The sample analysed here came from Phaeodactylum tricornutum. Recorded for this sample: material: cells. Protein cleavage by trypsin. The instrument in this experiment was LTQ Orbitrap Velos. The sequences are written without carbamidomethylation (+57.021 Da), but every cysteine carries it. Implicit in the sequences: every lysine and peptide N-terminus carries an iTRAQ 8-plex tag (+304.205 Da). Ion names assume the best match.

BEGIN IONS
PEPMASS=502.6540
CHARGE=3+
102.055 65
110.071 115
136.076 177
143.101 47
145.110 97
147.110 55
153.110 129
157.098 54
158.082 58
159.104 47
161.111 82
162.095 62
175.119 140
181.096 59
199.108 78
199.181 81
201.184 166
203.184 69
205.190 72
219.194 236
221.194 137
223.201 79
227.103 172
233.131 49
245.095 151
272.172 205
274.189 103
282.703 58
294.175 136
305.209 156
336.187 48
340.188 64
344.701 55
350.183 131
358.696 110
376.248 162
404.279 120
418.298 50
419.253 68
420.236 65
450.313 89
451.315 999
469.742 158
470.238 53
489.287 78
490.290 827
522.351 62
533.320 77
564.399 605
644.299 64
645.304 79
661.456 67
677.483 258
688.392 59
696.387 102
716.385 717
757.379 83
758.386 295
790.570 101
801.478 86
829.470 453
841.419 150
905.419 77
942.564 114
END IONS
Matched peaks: y(1)+ (451.315); b(2)+ (490.290); b(4)+ (716.385); y(2)+ (564.399); b(5)+ (829.470); y(3)+ (677.483); int PE (227.103); b(1)+ (376.248); cleaved tag (305.209); y(2)-NH3++ (274.189); y(4)+ (790.570); a(5)+ (801.478); int PE-CO (199.108); immonium E (102.055); int PEL (340.188); a(4)+ (688.392); y(2)++ (282.703)
Matches:
1. ANPELLIK, 0.99
Mods: only the fixed ones
Molecular formula: C55[13C]14H120N16[15N]2O18
Calculated monoisotopic mass: 1504.9438 Da
Precursor mass error: -2.4 ppm
Explained intensity: 51%
Bonds covered: 6 of 7
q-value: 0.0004
Species: Phaeodactylum tricornutum
Observed mass: 1504.940 Da
Order taken from the database: P3-E4